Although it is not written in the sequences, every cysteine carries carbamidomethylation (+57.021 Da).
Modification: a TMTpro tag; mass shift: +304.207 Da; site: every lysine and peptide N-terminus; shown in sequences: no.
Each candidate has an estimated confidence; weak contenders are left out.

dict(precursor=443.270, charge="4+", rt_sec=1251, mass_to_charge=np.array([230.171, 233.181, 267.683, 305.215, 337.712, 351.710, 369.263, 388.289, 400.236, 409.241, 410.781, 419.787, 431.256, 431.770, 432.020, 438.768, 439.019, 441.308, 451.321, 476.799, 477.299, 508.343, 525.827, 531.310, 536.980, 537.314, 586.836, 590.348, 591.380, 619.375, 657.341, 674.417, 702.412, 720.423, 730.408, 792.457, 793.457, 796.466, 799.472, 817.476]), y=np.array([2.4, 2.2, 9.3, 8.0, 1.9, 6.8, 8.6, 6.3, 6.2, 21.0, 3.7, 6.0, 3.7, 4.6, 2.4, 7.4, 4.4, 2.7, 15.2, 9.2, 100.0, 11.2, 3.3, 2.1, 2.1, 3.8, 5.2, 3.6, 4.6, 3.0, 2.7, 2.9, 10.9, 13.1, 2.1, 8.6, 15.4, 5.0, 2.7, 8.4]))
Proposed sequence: KTDPET[-18.0106]GK, probability 0.90
Calculated mass: 1769.0505 Da | Backbone bonds with an ion: 7 of 7 | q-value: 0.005 | From protein: Glycerol-3-phosphate dehydrogenase, mitochondrial (Gpd2, Q64521) | Protein positions: 255-262 | Taxon: Mus musculus | Order taken from the database: none
What each peak is:
* 451.32 = y1
* 508.34 = y2
* 591.38 = y3
* 720.42 = y4
* 817.48 = y5
* 409.24 = y5++
* 369.26 = b1++
* 419.79 = b2++
* 477.30 = b3++
* 525.83 = b4++
* 590.35 = b5++
* 702.41 = y4-H2O
* 351.71 = y4-H2O++
* 799.47 = y5-H2O
* 400.24 = y5-H2O++
* 410.78 = b2-H2O++
* 438.77 = p-H2O++++
* 439.02 = p-NH3++++
* 305.22 = whole tag

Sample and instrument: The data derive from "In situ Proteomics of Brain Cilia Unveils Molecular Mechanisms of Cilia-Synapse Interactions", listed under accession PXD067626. The sample originates from Mus musculus. Peptides were produced with trypsin as the protease. The data were collected using HCD fragmentation.